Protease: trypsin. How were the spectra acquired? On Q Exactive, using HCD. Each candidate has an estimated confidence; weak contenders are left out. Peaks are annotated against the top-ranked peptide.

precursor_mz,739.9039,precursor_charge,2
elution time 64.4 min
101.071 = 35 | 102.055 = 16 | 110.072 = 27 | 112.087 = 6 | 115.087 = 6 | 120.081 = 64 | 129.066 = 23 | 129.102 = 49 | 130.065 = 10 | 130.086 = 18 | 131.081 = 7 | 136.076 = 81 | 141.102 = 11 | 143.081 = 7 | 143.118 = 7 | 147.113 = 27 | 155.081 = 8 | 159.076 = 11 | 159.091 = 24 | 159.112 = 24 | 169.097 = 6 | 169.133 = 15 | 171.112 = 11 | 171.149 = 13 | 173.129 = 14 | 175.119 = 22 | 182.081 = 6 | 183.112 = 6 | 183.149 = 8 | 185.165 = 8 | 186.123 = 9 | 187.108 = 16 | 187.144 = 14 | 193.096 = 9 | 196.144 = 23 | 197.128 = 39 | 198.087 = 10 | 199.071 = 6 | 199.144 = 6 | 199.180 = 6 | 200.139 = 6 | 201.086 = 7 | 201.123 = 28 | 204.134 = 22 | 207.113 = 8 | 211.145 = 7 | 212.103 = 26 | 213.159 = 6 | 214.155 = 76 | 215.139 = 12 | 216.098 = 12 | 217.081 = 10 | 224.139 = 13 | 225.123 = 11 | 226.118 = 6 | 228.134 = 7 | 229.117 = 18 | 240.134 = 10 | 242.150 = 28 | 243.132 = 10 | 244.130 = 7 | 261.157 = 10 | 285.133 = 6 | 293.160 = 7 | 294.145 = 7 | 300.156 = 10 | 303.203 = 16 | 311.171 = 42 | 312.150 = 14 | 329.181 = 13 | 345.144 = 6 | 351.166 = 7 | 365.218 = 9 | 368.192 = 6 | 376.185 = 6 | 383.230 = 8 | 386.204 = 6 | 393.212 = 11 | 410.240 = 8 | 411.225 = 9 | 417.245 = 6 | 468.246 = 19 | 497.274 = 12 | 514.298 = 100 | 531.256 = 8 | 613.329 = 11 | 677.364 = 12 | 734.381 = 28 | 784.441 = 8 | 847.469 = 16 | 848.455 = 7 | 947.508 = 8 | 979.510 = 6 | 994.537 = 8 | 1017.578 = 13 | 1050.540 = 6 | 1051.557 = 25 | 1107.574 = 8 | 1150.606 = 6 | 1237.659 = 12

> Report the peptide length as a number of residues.
A total of 14 residues.

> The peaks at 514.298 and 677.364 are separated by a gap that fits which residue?
Between the peaks lies a gap of 163.066, matching tyrosine (Y), for which the residue mass is 163.063.

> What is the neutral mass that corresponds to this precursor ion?
Mass (neutral) 1477.793 Da, computed as (m/z − 1.00728) × 2.

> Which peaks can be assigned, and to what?
- 101.071: a1
- 120.081: F immonium
- 129.102: y1-18
- 130.086: y1-17
- 136.076: Y immonium
- 143.118: internal-IG-28
- 147.113: y1
- 171.112: internal-IG
- 173.129: internal-IS-28
- 183.112: internal-IS-18
- 186.123: y2-18
- 187.108: y2-17
- 201.123: internal-IS
- 204.134: y2
- 212.103: internal-PN
- 214.155: a2
- 224.139: b2-18
- 225.123: b2-17
- 226.118: internal-SVG-18
- 242.150: b2
- 244.130: internal-SVG
- 261.157: internal-FI
- 303.203: y3
- 311.171: b3-18
- 329.181: b3
- 368.192: internal-PNVG
- 410.240: b4-18
- 411.225: b4-17
- 417.245: y4
- 468.246: b5-17
- 497.274: y5-17
- 514.298: y5
- 677.364: y6
- 734.381: y7
- 784.441: b8-18
- 847.469: y8
- 947.508: b9-18
- 994.537: y9
- 1051.557: y10
- 1237.659: y12

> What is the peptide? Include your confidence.
QISVGFIGYPNVGK (firm)

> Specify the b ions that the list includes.
b2 and b3.

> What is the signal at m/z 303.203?
The m/z 303.203 peak is y3, meaning the last 3 residues (VGK), charge 1+.